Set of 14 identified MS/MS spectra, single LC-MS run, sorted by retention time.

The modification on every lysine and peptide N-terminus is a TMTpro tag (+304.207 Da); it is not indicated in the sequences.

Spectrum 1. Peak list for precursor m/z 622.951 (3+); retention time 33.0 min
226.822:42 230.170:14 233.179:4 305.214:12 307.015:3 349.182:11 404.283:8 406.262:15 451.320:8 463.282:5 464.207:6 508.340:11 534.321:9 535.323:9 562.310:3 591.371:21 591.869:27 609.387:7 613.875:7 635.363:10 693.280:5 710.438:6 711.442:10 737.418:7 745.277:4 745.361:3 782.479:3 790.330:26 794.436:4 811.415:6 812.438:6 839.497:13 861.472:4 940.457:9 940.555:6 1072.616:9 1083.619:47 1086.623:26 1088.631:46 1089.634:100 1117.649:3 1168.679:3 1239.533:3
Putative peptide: VYEDEHPNDDSSR
Assignment confidence: probable
Marked peaks: 790.330 = y7, 305.214 = whole tag, 349.182 = y3, 940.457 = b5, 404.283 = b1, 811.415 = b4, 464.207 = y4, 693.280 = y6
Likely also present: TGATTGK (2+, m/z 622.38): 451.320 = y1, 463.282 = b2, 508.340 = y2, 534.321 = b3, 609.387 = y3, 635.363 = b4, 710.438 = y4

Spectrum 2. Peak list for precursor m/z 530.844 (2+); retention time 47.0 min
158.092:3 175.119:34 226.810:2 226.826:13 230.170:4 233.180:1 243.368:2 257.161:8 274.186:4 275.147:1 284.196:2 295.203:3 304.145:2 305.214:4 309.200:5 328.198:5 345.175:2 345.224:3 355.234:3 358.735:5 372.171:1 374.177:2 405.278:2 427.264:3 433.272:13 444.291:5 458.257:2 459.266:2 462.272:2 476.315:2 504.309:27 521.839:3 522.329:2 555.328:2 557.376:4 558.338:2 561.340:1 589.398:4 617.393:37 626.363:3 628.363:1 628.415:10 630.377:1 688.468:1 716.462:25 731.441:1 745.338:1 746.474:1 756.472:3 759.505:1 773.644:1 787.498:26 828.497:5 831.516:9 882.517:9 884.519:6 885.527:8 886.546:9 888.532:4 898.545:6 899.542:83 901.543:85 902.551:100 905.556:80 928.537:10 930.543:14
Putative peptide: QAIVAVR
Assignment confidence: confident
Marked peaks: 617.393 = b3, 175.119 = y1, 504.309 = b2, 787.498 = b5, 716.462 = b4, 433.272 = b1, 628.415 = y6, 257.161 = y2-NH3, 328.198 = y3-NH3, 444.291 = y4, 589.398 = a3, 305.214 = whole tag, 557.376 = y5, 274.186 = y2, 521.839 = p-H2O 2+, 158.092 = y1-NH3, 427.264 = y4-NH3, 345.224 = y3, 355.234 = AIVA internal, 284.196 = AIV internal, 522.329 = p-NH3 2+, 405.278 = a1, 476.315 = a2, 688.468 = a4, 759.505 = a5

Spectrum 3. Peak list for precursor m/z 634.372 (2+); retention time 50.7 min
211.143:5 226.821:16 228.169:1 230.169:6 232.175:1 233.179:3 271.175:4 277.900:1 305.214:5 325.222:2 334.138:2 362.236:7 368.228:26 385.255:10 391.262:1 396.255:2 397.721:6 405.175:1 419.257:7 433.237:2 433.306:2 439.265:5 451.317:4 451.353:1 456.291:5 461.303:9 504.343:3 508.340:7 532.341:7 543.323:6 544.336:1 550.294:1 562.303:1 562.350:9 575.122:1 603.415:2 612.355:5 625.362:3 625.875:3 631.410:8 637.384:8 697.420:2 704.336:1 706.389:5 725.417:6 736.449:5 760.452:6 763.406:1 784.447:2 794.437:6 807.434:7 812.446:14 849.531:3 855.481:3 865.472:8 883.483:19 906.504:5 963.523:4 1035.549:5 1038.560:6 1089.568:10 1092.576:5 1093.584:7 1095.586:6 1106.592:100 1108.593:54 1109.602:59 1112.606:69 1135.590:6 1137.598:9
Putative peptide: GVTYSAPLR
Assignment confidence: confident
Marked peaks: 368.228 = y3-NH3, 883.483 = b6, 812.446 = b5, 385.255 = y3, 562.350 = b3, 461.303 = b2, 865.472 = b6-H2O, 807.434 = y7, 362.236 = b1, 794.437 = b5-H2O, 725.417 = b4, 543.323 = y5, 456.291 = y4, 305.214 = whole tag, 706.389 = y6, 906.504 = y8, 439.265 = y4-NH3, 271.175 = y2-NH3, 625.362 = p-H2O 2+, 433.306 = a2, 697.420 = a4, 784.447 = a5, 544.336 = b3-H2O

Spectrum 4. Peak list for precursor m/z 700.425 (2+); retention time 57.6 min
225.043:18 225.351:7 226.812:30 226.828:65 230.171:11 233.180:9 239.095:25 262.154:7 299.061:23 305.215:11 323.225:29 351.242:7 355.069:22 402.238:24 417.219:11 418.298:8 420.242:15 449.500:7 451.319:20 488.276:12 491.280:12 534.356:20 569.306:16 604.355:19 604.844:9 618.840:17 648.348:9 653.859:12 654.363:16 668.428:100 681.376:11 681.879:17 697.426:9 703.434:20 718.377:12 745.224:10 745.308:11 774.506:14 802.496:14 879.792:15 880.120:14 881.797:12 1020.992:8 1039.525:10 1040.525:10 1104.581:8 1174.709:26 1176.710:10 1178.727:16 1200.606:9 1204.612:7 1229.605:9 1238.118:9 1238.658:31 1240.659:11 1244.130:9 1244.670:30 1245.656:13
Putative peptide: DALVVM(ox)K
Assignment confidence: probable
Marked peaks: 668.428 = p-CH4SO 2+, 534.356 = y2-CH4SO, 703.434 = b4, 451.319 = y1, 604.355 = b3, 420.242 = b1, 774.506 = a5, 802.496 = b5, 491.280 = b2, 305.215 = whole tag, 697.426 = y3

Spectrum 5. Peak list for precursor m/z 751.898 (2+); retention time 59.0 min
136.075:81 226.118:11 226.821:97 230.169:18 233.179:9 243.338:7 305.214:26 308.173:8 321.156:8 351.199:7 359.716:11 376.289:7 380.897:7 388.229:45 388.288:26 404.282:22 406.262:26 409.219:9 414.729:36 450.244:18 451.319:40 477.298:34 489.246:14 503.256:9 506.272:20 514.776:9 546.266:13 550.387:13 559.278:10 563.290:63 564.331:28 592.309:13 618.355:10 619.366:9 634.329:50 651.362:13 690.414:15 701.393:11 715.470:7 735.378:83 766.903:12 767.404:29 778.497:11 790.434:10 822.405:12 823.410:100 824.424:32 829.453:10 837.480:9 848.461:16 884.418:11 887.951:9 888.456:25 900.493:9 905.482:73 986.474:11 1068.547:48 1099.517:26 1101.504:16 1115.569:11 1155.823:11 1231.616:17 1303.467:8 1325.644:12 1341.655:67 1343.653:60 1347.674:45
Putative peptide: VSQAFYDNVR
Assignment confidence: probable
Marked peaks: 136.075 = imm(Y), 388.229 = y3, 305.214 = whole tag, 1099.517 = y9, 404.282 = b1, 690.414 = b4, 1115.569 = b7, 884.418 = y7, 837.480 = b5, 619.366 = b3, 503.256 = y4, 376.289 = a1

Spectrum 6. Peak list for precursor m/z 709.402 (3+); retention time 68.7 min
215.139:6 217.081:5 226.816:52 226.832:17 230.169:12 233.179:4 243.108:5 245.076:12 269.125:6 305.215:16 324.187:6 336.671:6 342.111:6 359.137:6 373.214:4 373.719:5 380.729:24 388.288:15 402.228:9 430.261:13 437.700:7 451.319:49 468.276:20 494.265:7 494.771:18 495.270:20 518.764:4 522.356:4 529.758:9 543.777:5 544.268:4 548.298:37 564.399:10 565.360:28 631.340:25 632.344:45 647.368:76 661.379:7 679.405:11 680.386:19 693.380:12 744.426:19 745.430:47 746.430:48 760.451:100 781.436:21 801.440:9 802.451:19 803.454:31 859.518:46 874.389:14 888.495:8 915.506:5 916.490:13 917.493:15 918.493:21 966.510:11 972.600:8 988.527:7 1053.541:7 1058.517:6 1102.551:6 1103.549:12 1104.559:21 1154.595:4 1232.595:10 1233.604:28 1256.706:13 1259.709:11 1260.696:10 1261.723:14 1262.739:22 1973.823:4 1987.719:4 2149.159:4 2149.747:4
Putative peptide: GADVLVLTSGQTDNK
Assignment confidence: confident
Marked peaks: 760.451 = b5, 647.368 = b4, 451.319 = y1, 859.518 = b6, 548.298 = b3, 565.360 = y2, 781.436 = y4, 680.386 = y3, 305.215 = whole tag, 966.510 = y6, 972.600 = b7, 1053.541 = y7, 1154.595 = y8, 518.764 = y7-NH3 2+

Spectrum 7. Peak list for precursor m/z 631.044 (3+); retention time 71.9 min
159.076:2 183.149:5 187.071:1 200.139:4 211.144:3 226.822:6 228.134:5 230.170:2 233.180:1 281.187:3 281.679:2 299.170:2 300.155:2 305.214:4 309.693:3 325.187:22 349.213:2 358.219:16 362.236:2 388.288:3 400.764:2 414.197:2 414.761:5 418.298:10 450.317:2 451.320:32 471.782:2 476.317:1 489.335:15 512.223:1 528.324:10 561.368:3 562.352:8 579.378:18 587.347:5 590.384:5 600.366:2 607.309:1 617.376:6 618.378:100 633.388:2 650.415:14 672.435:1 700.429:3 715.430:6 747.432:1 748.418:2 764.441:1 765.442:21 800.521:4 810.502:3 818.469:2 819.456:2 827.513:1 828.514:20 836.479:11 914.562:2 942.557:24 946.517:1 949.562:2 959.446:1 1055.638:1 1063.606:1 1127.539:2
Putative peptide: LAEPINLADAQK
Assignment confidence: confident
Marked peaks: 618.378 = b3, 451.320 = y1, 942.557 = b6, 325.187 = PIN internal, 765.442 = y4, 828.514 = b5, 579.378 = y2, 489.335 = b2, 650.415 = y3, 836.479 = y5, 418.298 = b1, 562.352 = y2-NH3, 715.430 = b4, 590.384 = a3, 228.134 = IN internal, 183.149 = PI-CO internal, 200.139 = IN-CO internal, 800.521 = a5, 305.214 = whole tag, 810.502 = b5-H2O, 561.368 = y2-H2O, 211.144 = PI internal, 600.366 = b3-H2O, 300.155 = LAD internal, 914.562 = a6, 281.679 = y2-NH3 2+, 748.418 = y4-NH3, 414.197 = NLAD internal, 819.456 = y5-NH3, 949.562 = y6, 299.170 = NLA internal, 159.076 = AD-CO internal, 633.388 = y3-NH3, 818.469 = y5-H2O, 187.071 = AD internal, 1055.638 = b7, 1063.606 = y7, 747.432 = y4-H2O

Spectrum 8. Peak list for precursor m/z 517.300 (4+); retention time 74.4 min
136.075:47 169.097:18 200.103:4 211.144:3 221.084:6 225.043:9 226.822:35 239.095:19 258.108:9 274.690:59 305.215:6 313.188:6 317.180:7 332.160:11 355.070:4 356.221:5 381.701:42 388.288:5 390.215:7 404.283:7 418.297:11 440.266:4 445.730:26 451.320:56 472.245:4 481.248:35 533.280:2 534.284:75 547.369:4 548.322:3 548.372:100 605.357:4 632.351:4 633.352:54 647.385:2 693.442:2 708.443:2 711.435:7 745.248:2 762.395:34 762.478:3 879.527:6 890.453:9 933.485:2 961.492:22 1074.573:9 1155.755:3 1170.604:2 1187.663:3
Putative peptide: GGDVEQALLPAYPK
Assignment confidence: confident
Marked peaks: 548.372 = y2, 534.284 = b3, 274.690 = y2 2+, 451.320 = y1, 633.352 = b4, 136.075 = imm(Y), 762.395 = b5, 961.492 = b7, 169.097 = PA internal, 332.160 = PAY internal, 890.453 = b6, 1074.573 = b8, 258.108 = EQ internal, 711.435 = y3, 879.527 = y5, 313.188 = QAL internal, 305.215 = whole tag, 356.221 = y3 2+, 605.357 = a4, 200.103 = QA internal, 440.266 = y5 2+, 211.144 = LP internal, 1187.663 = b9

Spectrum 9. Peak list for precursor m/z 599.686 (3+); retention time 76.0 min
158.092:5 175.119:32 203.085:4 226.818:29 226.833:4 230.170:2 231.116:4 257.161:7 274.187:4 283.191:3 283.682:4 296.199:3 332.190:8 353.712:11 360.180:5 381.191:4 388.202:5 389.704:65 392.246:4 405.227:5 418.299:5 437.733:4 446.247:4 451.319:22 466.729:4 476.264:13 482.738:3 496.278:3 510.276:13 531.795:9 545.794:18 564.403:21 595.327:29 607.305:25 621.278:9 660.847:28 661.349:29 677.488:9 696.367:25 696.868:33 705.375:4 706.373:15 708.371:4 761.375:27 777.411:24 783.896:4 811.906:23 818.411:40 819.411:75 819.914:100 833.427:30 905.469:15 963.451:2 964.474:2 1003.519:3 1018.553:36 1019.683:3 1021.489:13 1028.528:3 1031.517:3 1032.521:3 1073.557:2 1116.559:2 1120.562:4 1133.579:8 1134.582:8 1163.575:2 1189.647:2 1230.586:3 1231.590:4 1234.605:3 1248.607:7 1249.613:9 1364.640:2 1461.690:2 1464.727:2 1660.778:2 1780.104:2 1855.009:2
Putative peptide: IDDGQMGVILK
Assignment confidence: probable
Marked peaks: 833.427 = b5, 451.319 = y1, 564.403 = y2, 1021.489 = b7, 677.488 = y3, 418.299 = b1, 705.375 = b4, 1120.562 = b8, 964.474 = b6
Likely also present: SRDDLQAVMAMVR (3+, m/z 599.32): 175.119 = y1, 274.187 = y2, 405.227 = y3, 476.264 = y4, 607.305 = y5, 706.373 = y6, 777.411 = y7, 905.469 = y8, 1018.553 = y9, 1133.579 = y10, 1189.647 = b8, 1248.607 = y11

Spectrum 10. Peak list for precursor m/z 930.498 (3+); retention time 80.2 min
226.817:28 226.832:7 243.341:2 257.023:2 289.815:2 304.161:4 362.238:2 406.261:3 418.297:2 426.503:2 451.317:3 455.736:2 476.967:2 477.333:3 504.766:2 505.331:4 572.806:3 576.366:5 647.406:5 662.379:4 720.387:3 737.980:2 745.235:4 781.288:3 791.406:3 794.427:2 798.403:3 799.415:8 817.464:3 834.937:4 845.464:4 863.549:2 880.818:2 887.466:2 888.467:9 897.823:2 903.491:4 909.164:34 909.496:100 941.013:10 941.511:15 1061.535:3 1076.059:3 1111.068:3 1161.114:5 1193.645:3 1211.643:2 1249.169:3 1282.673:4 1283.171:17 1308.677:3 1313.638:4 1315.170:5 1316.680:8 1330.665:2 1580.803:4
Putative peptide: TVAAM(ox)DVLAPGIGEIIGGSQREER
Assignment confidence: probable
Marked peaks: 909.496 = p-CH4SO 3+ isotope, 909.164 = p-CH4SO 3+, 941.511 = y18 2+ isotope, 941.013 = y18 2+, 799.415 = y15 2+, 647.406 = b4, 576.366 = b3, 845.464 = b6-CH4SO, 1313.638 = y12-NH3, 834.937 = y16 2+, 304.161 = y2, 1580.803 = y15-NH3, 505.331 = b2, 406.261 = b1, 477.333 = a2, 572.806 = y10 2+, 1330.665 = y12

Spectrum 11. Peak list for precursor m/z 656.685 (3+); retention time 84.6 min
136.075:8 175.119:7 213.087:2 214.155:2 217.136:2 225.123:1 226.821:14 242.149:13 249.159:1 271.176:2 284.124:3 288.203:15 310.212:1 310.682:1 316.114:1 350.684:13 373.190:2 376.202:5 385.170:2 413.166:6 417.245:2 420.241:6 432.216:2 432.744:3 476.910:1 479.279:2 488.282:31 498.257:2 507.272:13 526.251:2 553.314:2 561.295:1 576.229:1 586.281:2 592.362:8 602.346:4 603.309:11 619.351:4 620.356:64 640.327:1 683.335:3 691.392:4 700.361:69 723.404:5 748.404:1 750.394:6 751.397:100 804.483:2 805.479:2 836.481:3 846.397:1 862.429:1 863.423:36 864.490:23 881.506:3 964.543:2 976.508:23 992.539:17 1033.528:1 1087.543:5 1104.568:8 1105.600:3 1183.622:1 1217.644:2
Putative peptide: DSLMLQLYPDAELR
Assignment confidence: confident
Marked peaks: 751.397 = b4, 700.361 = y6, 620.356 = b3, 863.423 = y7, 488.282 = y4, 976.508 = y8, 992.539 = b6, 288.203 = y2, 507.272 = b2, 242.149 = LQ internal, 350.684 = y6 2+, 603.309 = y5, 592.362 = a3, 136.075 = imm(Y), 1104.568 = y9, 175.119 = y1, 413.166 = PDAE internal, 420.241 = b1, 1087.543 = y9-NH3, 723.404 = a4, 602.346 = b3-H2O, 683.335 = y6-NH3, 284.124 = PDA internal, 964.543 = a6, 271.176 = y2-NH3, 526.251 = PDAEL internal, 213.087 = PD internal, 1217.644 = y10, 586.281 = y5-NH3, 479.279 = a2, 432.216 = y7 2+, 417.245 = y3, 214.155 = LQ-CO internal, 373.190 = MLQ internal, 846.397 = y7-NH3, 316.114 = DAE internal

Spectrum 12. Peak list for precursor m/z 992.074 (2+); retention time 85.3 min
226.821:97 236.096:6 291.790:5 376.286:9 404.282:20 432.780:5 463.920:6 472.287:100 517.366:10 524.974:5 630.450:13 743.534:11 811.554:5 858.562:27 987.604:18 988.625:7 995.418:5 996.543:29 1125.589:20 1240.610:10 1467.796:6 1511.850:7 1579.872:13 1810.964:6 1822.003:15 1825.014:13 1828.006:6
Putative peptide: VLLLDEPGVGVDPISR
Assignment confidence: probable
Marked peaks: 472.287 = y4, 996.543 = y10, 858.562 = b5, 404.282 = b1, 1125.589 = y11, 987.604 = b6, 630.450 = b3, 1579.872 = y15, 743.534 = b4, 1240.610 = y12, 517.366 = b2, 376.286 = a1, 1511.850 = b12

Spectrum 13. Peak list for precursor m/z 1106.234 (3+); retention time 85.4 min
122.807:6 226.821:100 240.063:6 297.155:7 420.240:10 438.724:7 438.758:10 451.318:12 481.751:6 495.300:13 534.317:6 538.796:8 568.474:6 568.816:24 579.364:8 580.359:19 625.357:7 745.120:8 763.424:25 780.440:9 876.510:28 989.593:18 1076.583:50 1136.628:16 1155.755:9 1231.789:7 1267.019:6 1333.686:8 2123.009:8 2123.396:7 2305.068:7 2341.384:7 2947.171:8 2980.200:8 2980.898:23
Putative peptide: TQTGALIM(ox)IFDSADGAADAAPAQAEEK
Assignment confidence: probable
Marked peaks: 1076.583 = y7, 876.510 = b6, 763.424 = b5, 580.359 = y2, 989.593 = b7, 1136.628 = b8, 451.318 = y1, 780.440 = y4, 1333.686 = y10, 538.796 = y7 2+, 297.155 = PAQ internal, 481.751 = y6-NH3 2+, 534.317 = b2

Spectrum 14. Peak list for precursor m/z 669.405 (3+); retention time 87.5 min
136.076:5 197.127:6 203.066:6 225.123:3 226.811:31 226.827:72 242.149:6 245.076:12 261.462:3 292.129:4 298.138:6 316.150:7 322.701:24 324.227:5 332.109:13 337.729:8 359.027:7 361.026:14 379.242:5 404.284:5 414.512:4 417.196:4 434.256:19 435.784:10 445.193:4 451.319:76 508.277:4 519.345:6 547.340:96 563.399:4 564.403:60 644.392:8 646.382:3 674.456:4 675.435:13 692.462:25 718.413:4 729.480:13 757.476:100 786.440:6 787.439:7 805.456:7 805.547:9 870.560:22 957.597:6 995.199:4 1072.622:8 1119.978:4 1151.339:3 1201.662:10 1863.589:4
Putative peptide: EIPILSDELQLK
Assignment confidence: confident
Marked peaks: 757.476 = b4, 547.340 = b2, 451.319 = y1, 564.403 = y2, 692.462 = y3, 870.560 = b5, 434.256 = b1, 729.480 = a4, 332.109 = SDE internal, 675.435 = y3-NH3, 245.076 = DE internal, 1201.662 = b8, 805.547 = y4, 1072.622 = b7, 644.392 = b3, 316.150 = LSD internal, 519.345 = a2, 298.138 = LSD-H2O internal, 957.597 = b6, 242.149 = LQ internal, 203.066 = SD internal, 324.227 = IPI internal, 445.193 = LSDE internal

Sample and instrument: Digestion was done with trypsin. Analysis was carried out on Orbitrap Fusion Lumos.